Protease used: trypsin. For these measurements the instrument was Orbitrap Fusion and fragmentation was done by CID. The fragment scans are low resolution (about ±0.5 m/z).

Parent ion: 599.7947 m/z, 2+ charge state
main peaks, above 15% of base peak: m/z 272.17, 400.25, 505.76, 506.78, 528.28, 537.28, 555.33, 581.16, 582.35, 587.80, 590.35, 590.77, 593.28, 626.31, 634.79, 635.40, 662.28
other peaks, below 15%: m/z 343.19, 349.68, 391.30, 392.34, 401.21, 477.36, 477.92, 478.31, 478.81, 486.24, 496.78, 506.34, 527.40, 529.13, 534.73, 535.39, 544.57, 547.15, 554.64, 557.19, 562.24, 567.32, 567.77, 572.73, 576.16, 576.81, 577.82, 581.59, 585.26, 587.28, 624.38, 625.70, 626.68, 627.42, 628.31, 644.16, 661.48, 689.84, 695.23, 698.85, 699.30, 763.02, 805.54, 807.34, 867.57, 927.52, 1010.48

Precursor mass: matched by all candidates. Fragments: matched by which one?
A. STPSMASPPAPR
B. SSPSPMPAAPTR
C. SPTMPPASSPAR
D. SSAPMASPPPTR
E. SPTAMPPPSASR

Candidate A. Ion matches (b and y): 9 for A, 3 for B, 2 for C, 3 for D and 1 for E.

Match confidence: 99%
Assignments: y(2) 272.17; y(3) 343.19; b(5)-H2O 486.24; y(10)++ 505.76; y(5) 537.28; b(6)-H2O 557.19; precursor-H2O++ 590.77; y(6) 624.38; b(7)-H2O 644.16; b(7) 662.28; y(7) 695.23; b(10) 927.52; y(10) 1010.48